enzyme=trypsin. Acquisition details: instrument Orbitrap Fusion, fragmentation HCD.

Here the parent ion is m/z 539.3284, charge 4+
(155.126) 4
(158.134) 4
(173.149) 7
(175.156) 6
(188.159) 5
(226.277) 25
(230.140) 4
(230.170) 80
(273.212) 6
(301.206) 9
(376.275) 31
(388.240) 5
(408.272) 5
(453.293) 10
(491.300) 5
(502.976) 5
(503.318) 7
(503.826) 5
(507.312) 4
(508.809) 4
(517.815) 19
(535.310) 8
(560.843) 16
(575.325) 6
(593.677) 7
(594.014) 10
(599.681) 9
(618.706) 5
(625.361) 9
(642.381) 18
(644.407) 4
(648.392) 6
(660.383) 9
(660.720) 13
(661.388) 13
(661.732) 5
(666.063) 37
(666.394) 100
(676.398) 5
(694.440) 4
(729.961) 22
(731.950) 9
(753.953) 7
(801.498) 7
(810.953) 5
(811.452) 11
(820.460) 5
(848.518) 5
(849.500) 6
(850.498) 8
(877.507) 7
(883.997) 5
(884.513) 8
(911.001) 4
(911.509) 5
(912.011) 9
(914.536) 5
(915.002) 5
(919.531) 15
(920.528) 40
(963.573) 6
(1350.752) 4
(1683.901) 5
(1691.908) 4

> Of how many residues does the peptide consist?
Its length is 11 residues.

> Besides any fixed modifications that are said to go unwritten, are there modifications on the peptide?
Yes, the peptide has a TMT 6/10/11-plex tag on the N-terminus, a TMT 6/10/11-plex tag on K5, a TMT 6/10/11-plex tag on K9 and a TMT 6/10/11-plex tag on K11.

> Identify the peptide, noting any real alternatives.
[TMT6plex]-ASFIK[TMT6plex]DEGK[TMT6plex]DK[TMT6plex]
Conf.: 99%

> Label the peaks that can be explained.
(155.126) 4 ?
(158.134) 4 ?
(173.149) 7 ?
(175.156) 6 ?
(188.159) 5 ?
(226.277) 25 ?
(230.140) 4 ?
(230.170) 80 tag ion
(273.212) 6 a1
(301.206) 9 b1
(376.275) 31 y1
(388.240) 5 b2
(408.272) 5 ?
(453.293) 10 y4++
(491.300) 5 y2
(502.976) 5 y7+++
(503.318) 7 ?
(503.826) 5 ?
(507.312) 4 a3
(508.809) 4 y5-H2O++
(517.815) 19 y5++
(535.310) 8 b3
(560.843) 16 b6++
(575.325) 6 y6++
(593.677) 7 b10+++
(594.014) 10 b10+++ isotope
(599.681) 9 ?
(618.706) 5 y10+++
(625.361) 9 b7++
(642.381) 18 ?
(644.407) 4 ?
(648.392) 6 b4
(660.383) 9 ?
(660.720) 13 ?
(661.388) 13 ?
(661.732) 5 ?
(666.063) 37 ?
(666.394) 100 ?
(676.398) 5 ?
(694.440) 4 ?
(729.961) 22 ?
(731.950) 9 ?
(753.953) 7 y7++
(801.498) 7 y8-H2O++
(810.953) 5 ?
(811.452) 11 ?
(820.460) 5 ?
(848.518) 5 ?
(849.500) 6 ?
(850.498) 8 ?
(877.507) 7 ?
(883.997) 5 ?
(884.513) 8 ?
(911.001) 4 ?
(911.509) 5 ?
(912.011) 9 ?
(914.536) 5 ?
(915.002) 5 ?
(919.531) 15 ?
(920.528) 40 ?
(963.573) 6 ?
(1350.752) 4 ?
(1683.901) 5 ?
(1691.908) 4 ?

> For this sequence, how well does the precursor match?
The computed m/z is 539.3290; the error is therefore -1.0 ppm.

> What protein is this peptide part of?
U3 small nucleolar ribonucleoprotein protein MPP10 (MPHOSPH10, O00566), residues 628 to 638.

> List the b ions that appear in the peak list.
b1, b2, b3, b4, b6, b7 and b10.

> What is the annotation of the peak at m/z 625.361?
The identity of the m/z 625.361 peak is b7++: the first 7 residues (ASFIKDE), charge 2+.